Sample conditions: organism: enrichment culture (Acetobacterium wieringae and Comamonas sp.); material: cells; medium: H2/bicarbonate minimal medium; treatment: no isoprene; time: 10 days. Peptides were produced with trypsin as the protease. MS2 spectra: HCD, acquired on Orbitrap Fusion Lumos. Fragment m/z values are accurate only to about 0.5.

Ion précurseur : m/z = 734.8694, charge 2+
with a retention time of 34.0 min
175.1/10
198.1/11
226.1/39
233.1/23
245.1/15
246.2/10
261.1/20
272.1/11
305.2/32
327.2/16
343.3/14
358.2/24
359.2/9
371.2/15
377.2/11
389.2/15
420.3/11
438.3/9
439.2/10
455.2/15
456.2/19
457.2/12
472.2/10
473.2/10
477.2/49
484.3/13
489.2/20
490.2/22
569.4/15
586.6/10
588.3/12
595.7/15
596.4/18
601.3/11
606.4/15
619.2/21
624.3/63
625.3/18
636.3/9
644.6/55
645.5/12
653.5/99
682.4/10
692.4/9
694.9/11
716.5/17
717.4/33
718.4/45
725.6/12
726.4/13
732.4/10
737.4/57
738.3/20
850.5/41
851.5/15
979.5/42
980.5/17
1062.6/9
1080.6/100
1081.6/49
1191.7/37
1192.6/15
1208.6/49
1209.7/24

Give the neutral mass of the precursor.
First m/z − 1.00728, then × 2: 1467.724 Da.

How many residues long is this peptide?
Number of residues: 13.

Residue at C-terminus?
Lysine, i.e. K.

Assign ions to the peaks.
a2+ 233.1; b2+ 261.1; y3+ 305.2; b3-H2O+ 371.2; b3+ 389.2; y4+ 420.3; b4-H2O+ 472.2; y5+ 477.2; b4+ 490.2; b5-H2O+ 601.3; y6-H2O+ 606.4; b5+ 619.2; y6+ 624.3; y6+ iso1 625.3; y12++ 653.5; b6+ 732.4; y7+ 737.4; y7+ iso1 738.3; y8+ 850.5; y8+ iso1 851.5; y9+ 979.5; y9+ iso1 980.5; y10+ 1080.6; y10+ iso1 1081.6; y11-NH3+ 1191.7; y11-NH3+ iso1 1192.6; y11+ 1208.6; y11+ iso1 1209.7

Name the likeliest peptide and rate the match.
{"YPQTEIIFGDGTK": "99%"}

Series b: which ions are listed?
b2, b3, b4, b5 and b6.